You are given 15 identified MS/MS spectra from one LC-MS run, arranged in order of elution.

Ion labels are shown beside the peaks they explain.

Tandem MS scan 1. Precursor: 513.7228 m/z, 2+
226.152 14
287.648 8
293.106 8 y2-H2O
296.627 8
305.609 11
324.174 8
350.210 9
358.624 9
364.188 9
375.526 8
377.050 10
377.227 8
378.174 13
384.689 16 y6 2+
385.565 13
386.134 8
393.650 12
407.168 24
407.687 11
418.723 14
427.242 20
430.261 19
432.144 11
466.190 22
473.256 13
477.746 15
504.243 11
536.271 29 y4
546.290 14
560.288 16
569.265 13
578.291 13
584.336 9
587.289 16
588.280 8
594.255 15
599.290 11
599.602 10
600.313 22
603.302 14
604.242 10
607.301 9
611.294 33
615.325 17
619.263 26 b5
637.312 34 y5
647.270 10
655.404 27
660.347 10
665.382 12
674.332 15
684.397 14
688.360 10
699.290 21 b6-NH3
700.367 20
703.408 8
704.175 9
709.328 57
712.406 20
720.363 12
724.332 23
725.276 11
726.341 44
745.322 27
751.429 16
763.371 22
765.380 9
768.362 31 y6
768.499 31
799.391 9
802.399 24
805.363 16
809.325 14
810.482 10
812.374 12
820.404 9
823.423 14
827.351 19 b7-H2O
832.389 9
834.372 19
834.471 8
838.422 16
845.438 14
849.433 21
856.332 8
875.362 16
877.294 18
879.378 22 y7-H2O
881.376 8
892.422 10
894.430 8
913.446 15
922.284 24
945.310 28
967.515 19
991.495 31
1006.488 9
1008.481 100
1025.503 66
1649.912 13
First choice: EEMTKPEY
Assignment confidence: highly likely
Molecular formula: C44H67N9O17S; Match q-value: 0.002; Residues whose order the peaks leave open: P6-Y8

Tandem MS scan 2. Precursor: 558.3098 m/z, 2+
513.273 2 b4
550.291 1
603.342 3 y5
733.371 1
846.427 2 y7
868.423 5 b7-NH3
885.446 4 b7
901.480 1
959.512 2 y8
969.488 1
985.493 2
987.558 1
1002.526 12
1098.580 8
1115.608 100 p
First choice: RINETRDVL
Assignment confidence: highly likely
Molecular formula: C46H82N16O16; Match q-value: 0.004; Residues whose order the peaks leave open: N3-E4, T5-D7, V8-L9

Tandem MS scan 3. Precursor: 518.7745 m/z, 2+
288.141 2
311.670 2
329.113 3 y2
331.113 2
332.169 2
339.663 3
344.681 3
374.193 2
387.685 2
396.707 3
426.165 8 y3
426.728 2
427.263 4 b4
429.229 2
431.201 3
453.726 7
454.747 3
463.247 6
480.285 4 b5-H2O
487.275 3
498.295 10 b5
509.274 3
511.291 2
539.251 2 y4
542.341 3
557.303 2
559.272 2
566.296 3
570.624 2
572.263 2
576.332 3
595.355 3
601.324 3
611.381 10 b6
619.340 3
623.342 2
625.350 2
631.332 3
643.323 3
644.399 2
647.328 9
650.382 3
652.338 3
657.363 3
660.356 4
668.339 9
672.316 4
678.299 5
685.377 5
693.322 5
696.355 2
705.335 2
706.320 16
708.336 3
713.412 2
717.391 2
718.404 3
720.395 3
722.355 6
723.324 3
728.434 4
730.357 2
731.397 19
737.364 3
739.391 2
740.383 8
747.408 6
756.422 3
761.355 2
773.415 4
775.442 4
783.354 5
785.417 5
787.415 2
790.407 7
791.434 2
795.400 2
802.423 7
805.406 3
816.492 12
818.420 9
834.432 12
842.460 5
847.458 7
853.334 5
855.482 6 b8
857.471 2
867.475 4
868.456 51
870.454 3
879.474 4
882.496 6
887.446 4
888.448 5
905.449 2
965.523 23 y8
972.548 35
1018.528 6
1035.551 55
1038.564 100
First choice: AVQKAIPM[Oxidation]Y
Assignment confidence: highly likely
Molecular formula: C47H77N11O13S; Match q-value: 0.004; Residues whose order the peaks leave open: V2-K4

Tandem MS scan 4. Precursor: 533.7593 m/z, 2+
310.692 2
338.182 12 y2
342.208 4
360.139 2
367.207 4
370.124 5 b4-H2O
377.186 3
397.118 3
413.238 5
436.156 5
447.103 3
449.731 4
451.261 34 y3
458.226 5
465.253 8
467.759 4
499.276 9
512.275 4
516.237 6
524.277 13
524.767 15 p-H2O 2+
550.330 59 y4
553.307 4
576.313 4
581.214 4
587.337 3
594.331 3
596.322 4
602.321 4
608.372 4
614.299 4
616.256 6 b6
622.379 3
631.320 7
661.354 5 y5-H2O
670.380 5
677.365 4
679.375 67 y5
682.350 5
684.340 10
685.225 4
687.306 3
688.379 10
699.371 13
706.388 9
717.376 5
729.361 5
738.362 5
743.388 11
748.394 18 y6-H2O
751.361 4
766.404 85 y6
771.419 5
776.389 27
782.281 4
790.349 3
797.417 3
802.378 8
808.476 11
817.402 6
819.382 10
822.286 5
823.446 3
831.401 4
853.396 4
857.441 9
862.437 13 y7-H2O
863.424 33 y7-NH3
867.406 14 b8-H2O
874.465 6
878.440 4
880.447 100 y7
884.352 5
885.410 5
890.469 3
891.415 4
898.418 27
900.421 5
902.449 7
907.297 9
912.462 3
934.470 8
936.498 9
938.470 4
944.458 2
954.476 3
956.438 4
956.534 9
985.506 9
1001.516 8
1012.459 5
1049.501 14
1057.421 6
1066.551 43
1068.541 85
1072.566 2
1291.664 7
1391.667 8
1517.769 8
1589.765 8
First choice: GENSEVIRY
Assignment confidence: almost certain
Molecular formula: C45H71N13O17; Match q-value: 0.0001; Residues whose order the peaks leave open: G1-E2, R8-Y9

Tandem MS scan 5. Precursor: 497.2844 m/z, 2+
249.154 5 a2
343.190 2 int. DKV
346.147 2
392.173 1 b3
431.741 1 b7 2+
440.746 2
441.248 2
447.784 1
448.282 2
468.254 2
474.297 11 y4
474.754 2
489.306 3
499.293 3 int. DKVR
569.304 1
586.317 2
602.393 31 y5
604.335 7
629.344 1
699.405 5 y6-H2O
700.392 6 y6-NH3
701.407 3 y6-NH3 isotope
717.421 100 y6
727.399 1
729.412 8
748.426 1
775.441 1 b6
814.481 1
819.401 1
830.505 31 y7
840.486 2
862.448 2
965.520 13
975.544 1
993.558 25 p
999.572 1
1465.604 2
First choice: YIDKVRSL
Assignment confidence: almost certain
Molecular formula: C45H76N12O13; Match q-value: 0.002; Residues whose order the peaks leave open: V5-R6

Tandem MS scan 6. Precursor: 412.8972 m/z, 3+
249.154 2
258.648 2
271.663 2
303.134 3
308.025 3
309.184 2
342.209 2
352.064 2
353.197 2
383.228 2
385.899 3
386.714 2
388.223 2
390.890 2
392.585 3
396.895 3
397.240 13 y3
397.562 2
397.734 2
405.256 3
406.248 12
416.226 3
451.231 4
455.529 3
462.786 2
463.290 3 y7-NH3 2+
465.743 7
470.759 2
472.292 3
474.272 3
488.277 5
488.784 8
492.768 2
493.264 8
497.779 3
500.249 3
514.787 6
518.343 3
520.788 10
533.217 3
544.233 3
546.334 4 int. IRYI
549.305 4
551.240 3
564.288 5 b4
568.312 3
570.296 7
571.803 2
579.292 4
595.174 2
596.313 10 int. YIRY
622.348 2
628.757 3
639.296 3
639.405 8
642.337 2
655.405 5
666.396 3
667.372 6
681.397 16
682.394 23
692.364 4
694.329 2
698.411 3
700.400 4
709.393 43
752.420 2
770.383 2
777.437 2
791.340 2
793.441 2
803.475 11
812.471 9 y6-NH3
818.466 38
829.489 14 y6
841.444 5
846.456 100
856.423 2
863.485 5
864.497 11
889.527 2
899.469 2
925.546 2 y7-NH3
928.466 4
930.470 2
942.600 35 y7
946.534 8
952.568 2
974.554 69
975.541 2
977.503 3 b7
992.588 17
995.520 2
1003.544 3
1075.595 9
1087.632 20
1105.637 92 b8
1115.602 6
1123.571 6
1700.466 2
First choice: MYIRYIHKL
Assignment confidence: almost certain
Molecular formula: C59H93N15O12S; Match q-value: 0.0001; Residues whose order the peaks leave open: M1-Y2, Y5-I6

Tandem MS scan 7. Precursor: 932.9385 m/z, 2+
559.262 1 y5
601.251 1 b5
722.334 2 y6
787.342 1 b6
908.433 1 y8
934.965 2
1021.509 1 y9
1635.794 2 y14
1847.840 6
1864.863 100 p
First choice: NDEKNWGLSVYADKPE
Assignment confidence: highly likely
Molecular formula: C82H121N21O29; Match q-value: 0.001; Residues whose order the peaks leave open: N1-D2, E3-N5, S9-V10, A12-E16

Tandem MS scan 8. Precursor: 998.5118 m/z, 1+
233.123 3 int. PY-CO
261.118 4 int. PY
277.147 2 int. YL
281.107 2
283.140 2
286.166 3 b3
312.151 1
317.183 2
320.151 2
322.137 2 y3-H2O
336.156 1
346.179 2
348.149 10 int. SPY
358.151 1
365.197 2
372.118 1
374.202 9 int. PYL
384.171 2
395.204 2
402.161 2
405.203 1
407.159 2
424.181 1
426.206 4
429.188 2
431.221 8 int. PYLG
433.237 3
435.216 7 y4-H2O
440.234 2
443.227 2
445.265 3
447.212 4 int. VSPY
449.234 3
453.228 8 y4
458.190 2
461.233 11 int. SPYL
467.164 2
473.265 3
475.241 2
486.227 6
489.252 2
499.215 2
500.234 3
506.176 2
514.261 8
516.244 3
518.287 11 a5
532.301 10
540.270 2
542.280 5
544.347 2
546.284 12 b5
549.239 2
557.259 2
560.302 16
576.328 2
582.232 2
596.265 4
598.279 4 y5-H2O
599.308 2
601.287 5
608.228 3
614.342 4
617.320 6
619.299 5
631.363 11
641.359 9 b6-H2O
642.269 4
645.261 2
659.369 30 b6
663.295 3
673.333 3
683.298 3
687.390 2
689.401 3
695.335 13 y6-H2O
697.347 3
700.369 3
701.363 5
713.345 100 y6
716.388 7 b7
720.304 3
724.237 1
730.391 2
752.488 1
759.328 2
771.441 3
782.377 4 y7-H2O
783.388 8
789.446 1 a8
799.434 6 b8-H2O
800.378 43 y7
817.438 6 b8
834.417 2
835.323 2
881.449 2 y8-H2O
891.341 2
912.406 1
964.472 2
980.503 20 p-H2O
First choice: VVSPYLGTY
Assignment confidence: almost certain
Molecular formula: C48H71N9O14; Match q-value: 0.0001; Residues whose order the peaks leave open: P4-Y5

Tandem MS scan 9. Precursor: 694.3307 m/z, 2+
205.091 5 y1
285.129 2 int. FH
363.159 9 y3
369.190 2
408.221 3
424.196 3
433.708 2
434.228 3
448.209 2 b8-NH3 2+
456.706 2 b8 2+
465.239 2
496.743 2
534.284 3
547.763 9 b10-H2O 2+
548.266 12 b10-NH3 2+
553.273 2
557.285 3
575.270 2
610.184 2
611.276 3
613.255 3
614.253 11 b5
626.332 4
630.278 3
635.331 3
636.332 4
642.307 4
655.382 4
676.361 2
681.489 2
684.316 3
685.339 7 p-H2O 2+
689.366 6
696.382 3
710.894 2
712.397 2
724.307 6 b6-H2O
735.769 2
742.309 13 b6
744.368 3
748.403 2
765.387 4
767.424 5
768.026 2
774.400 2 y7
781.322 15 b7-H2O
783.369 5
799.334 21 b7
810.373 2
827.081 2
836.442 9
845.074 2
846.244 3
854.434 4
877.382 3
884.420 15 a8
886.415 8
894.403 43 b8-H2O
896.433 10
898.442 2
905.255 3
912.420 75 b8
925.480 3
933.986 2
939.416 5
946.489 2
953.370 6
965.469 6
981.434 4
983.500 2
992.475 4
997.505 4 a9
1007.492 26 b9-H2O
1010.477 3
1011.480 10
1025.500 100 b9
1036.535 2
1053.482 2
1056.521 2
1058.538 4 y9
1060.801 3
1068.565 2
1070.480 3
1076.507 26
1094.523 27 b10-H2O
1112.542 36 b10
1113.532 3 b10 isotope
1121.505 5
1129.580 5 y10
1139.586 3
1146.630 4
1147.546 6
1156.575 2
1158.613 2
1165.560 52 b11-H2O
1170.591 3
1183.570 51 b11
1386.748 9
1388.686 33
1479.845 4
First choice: EEAFHQGLISAW
Assignment confidence: almost certain
Molecular formula: C64H90N16O19; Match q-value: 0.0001; Residues whose order the peaks leave open: F4-H5

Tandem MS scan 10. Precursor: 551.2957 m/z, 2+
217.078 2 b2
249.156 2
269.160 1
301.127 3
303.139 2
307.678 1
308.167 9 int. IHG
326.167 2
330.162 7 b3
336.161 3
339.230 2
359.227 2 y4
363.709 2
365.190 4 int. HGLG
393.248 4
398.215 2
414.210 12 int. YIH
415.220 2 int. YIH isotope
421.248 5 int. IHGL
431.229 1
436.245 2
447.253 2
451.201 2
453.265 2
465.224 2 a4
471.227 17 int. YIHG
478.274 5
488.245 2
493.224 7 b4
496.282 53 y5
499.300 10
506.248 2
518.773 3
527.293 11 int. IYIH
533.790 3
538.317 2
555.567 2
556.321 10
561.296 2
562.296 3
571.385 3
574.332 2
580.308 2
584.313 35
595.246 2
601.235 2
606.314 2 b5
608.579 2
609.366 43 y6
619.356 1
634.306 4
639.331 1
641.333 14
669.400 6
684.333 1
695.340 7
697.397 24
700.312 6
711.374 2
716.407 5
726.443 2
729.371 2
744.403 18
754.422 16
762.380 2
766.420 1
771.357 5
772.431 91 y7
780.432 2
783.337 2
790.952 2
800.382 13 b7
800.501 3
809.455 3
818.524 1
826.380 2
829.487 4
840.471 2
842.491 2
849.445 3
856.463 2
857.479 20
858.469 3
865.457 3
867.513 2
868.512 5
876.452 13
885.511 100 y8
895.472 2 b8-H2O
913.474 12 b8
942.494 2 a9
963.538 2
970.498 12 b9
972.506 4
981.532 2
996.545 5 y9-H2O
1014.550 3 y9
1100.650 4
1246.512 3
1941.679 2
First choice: SEIYIHGLGL
Assignment confidence: almost certain
Molecular formula: C51H80N12O15; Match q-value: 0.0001; Residues whose order the peaks leave open: none

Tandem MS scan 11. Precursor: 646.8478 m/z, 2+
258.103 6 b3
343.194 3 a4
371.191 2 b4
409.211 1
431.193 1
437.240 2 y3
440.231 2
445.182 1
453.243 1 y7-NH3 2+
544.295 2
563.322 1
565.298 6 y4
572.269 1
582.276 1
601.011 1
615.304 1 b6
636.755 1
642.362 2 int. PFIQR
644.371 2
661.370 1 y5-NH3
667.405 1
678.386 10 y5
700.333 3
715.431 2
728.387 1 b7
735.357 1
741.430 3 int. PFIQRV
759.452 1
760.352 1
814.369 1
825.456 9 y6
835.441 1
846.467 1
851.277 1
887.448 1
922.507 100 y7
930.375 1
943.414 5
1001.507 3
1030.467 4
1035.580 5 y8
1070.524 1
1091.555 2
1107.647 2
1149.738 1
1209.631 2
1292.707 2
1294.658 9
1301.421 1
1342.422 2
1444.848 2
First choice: GEALPFIQRVY
Assignment confidence: almost certain
Molecular formula: C61H93N15O16; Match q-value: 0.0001; Residues whose order the peaks leave open: G1-A3, R9-Y11

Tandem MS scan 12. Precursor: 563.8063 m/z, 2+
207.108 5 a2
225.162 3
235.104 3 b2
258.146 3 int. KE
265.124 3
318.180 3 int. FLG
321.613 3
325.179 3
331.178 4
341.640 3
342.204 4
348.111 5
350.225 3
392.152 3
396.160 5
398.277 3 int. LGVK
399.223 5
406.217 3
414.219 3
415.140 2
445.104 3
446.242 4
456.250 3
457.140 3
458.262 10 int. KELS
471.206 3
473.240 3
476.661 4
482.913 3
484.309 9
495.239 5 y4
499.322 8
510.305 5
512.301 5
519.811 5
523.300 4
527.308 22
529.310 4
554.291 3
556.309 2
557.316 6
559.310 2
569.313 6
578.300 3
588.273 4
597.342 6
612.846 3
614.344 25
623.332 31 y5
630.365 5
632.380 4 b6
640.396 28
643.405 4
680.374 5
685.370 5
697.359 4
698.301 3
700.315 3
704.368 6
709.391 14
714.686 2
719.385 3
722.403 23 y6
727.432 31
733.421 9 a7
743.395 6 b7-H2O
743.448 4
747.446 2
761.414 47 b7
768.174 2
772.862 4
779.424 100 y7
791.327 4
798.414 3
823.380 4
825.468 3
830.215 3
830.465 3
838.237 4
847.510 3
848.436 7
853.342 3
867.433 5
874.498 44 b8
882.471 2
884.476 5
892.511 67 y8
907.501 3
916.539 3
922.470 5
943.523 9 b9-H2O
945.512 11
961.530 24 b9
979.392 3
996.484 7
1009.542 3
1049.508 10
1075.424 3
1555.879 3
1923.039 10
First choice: SFLGVKELSF
Assignment confidence: almost certain
Molecular formula: C54H83N11O15; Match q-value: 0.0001; Residues whose order the peaks leave open: S1-F2

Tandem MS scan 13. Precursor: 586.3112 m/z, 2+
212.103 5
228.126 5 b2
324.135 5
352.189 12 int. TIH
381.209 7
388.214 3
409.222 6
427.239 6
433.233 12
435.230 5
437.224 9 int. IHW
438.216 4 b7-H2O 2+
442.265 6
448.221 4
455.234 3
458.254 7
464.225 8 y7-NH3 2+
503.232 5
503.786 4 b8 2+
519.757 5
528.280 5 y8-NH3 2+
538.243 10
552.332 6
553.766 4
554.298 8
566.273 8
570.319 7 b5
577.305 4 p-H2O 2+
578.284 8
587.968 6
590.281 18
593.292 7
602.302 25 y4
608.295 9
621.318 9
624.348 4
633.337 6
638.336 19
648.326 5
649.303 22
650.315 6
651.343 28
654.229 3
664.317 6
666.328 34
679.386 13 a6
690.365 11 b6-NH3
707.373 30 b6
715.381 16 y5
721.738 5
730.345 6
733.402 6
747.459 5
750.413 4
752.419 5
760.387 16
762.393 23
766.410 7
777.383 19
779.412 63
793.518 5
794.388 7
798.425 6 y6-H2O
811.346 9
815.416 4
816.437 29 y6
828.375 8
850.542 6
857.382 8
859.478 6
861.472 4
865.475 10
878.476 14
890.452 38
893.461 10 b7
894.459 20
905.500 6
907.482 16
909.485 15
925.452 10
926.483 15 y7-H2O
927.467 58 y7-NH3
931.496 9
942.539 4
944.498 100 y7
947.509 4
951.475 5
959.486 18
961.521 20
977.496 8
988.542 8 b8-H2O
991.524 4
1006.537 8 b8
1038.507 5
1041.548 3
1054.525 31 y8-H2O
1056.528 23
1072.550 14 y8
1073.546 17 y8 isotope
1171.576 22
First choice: VQQTIHWLF
Assignment confidence: almost certain
Molecular formula: C57H82N14O13; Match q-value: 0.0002; Residues whose order the peaks leave open: none

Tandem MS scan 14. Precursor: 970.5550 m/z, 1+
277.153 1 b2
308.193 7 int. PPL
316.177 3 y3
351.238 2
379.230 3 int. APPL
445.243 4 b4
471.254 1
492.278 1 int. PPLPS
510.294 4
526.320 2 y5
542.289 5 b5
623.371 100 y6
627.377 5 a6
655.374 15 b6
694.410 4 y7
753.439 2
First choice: IYAPPLPSL
Assignment confidence: almost certain
Molecular formula: C48H75N9O12; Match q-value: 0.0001; Residues whose order the peaks leave open: I1-Y2, P7-L9

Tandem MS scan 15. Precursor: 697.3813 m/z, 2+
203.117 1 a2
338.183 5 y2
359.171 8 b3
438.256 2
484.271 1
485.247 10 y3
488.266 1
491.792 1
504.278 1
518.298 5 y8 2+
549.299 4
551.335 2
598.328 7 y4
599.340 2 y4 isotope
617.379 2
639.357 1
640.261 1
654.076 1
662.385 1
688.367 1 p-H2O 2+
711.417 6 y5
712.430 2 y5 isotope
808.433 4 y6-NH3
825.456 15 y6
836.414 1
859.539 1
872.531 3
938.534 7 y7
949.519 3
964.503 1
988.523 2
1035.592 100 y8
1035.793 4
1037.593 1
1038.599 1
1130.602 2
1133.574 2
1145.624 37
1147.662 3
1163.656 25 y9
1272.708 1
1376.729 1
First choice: MVQPINLIFRY
Assignment confidence: almost certain
Molecular formula: C66H104N16O15S; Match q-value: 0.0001; Residues whose order the peaks leave open: M1-V2, R10-Y11

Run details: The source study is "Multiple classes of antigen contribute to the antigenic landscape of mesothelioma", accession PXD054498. Sample source (organism): Homo sapiens. Pleural effusion cells lysed; HLA class I complexes immunoprecipitated with W6/32 on Protein A resin, eluted with 10% acetic acid, filtered through a 5 kDa cutoff; Evosep One Whisper 20 SPD, timsTOF Pro 2 DDA with iRT peptides. Sample details: material: pleural effusion cells; clinical group: epithelioid malignant pleural mesothelioma; extract: HLA class I peptides (W6/32 immunoprecipitation). A protease was not used on the sample before the peptides were measured. The measurements were made on Bruker Daltonics timsTOF series.